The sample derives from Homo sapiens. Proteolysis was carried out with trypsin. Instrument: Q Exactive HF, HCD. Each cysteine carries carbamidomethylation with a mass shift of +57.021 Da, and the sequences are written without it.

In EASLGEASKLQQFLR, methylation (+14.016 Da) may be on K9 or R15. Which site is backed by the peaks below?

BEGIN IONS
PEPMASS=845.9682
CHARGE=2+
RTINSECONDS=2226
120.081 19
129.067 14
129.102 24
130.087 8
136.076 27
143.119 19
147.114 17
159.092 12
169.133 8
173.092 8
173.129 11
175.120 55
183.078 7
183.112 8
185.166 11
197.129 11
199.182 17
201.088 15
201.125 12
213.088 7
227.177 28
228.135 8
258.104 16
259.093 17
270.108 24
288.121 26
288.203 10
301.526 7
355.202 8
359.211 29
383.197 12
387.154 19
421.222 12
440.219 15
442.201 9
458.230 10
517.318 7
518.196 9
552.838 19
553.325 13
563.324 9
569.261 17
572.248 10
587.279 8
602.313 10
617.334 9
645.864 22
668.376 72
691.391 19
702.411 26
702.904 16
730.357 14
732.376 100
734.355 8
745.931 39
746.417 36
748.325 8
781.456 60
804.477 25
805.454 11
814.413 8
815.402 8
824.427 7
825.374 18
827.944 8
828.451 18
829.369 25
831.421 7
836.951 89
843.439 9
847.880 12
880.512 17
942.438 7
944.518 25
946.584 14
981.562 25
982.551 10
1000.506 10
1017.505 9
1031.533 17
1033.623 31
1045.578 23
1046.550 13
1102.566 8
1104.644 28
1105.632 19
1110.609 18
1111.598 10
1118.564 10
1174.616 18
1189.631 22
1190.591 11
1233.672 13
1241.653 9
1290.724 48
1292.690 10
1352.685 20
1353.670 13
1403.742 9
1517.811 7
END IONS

Site: K9. Peptide: EASLGEASK[Methyl]LQQFLR. Putting the modification on K9 matches y1 at 175.120, y5 at 691.391 and y6 at 804.477; putting it on R15 does not.

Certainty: 0.90
Matched peaks: 120.08 is F immonium, 173.09 is a2, 175.12 is y1, 183.08 is b2-H2O, 201.09 is b2, 270.11 is b3-H2O, 288.12 is b3, 288.20 is y2, 383.20 is b4-H2O, 440.22 is b5-H2O, 458.23 is b5, 517.32 is y8²⁺, 552.84 is y9²⁺, 563.32 is y4, 569.26 is b6-H2O, 587.28 is b6, 645.86 is y11²⁺, 691.39 is y5, 702.41 is y12²⁺, 745.93 is y13²⁺, 781.46 is y14²⁺, 804.48 is y6, 836.95 is p-H2O²⁺, 946.58 is y7, 1033.62 is y8, 1104.64 is y9, 1233.67 is y10, 1290.72 is y11, 1403.74 is b13